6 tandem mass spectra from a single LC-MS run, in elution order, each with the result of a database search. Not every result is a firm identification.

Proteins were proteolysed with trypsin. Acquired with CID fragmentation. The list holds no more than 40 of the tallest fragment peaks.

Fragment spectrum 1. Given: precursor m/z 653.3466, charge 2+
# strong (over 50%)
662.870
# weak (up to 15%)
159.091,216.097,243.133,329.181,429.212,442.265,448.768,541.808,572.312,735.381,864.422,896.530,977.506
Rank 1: SQLLESTMQIR 0.90
Precursor error: +2.2 ppm; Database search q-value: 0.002; Order not shown by the fragments: S1-Q2, S6-R11
Peaks accounted for:
mz,ion
216.097,b2
329.181,b3
442.265,b4
735.381,y6
864.422,y7
977.506,y8

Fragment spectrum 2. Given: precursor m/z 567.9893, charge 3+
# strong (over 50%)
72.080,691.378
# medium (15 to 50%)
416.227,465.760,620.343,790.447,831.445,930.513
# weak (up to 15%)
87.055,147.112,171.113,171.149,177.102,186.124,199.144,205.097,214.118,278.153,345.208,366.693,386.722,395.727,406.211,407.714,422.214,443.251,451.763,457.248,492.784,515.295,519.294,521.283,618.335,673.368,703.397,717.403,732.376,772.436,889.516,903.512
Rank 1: VNAHVPVNVVAT[Dehydrated]IQMK 0.30
Peaks accounted for:
mz,ion
72.080,Imm-V
87.055,Imm-N
147.112,y1
171.113,internal VA
171.149,internal VV-CO
186.124,a2
199.144,internal VV
214.118,b2
278.153,y2
386.722,y7++
406.211,y3
407.714,b8-NH3++
416.227,b8++
422.214,b4
457.248,b9-NH3++
465.760,b9++
515.295,b10++
519.294,y4
521.283,b5
618.335,b6
673.368,y6
717.403,b7
772.436,y7
831.445,b8
930.513,b9

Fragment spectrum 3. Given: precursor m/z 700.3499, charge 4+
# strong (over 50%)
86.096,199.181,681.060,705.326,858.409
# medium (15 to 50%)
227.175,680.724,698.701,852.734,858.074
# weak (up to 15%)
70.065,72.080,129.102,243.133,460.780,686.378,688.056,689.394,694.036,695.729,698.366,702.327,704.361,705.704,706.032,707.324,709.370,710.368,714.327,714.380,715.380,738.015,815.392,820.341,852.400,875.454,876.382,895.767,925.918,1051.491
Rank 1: no reliable match

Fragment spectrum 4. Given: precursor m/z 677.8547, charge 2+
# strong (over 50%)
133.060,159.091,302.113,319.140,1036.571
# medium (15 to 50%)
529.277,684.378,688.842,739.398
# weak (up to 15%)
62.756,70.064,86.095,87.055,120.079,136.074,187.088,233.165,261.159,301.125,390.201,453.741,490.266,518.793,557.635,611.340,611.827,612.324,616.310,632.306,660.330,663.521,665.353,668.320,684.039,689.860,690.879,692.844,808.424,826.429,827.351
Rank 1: IPASELQSPIWN 0.85
Precursor error: +1.5 ppm; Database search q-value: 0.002; Order not shown by the fragments: I1-L6, P9-I10
Peaks accounted for:
mz,ion
70.064,Imm-P
86.095,Imm-L/I
87.055,Imm-N
133.060,y1
159.091,Imm-W
302.113,y2-NH3
319.140,y2
529.277,y4
611.340,b6
616.310,y5
739.398,b7
808.424,b8-H2O
826.429,b8
1036.571,b10

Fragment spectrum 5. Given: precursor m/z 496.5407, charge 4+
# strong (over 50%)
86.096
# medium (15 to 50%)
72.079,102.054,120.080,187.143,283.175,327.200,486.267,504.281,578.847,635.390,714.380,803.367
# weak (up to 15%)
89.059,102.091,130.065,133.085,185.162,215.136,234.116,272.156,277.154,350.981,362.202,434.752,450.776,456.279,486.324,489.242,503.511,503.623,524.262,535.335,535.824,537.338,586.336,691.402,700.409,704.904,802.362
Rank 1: IRSEVEISGIGPKLCLIR 0.60
Peaks accounted for:
mz,ion
72.079,Imm-V
86.096,Imm-L/I
102.054,Imm-E
283.175,internal GPK
486.267,b4
535.335,y10++
578.847,y11++
635.390,y12++
691.402,y13-NH3++
714.380,b6

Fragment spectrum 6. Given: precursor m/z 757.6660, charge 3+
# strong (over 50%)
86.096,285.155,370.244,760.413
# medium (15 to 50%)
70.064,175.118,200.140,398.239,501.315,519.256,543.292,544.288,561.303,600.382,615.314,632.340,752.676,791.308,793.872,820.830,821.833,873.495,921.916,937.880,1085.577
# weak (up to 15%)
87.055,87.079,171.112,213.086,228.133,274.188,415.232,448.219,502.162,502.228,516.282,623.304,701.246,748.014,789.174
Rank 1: IGNIYAPEDC[Carbamidomethyl]PDLC[Carbamidomethyl]VNIVR plus an iron(III) ion in place of three protons (+52.911 Da), site not determined 0.90
Peaks accounted for:
mz,ion
70.064,Imm-P
86.096,Imm-L/I
87.055,Imm-N
171.112,b2
175.118,y1
200.140,internal NI-CO
213.086,internal PD
228.133,internal NI
274.188,y2
285.155,b3
370.244,y3-NH3
398.239,b4
448.219,internal GNIY
501.315,y4
543.292,y9++
561.303,b5
600.382,y5
615.314,b6-NH3
623.304,y10++
632.340,b6
760.413,y6
873.495,y7
1085.577,y9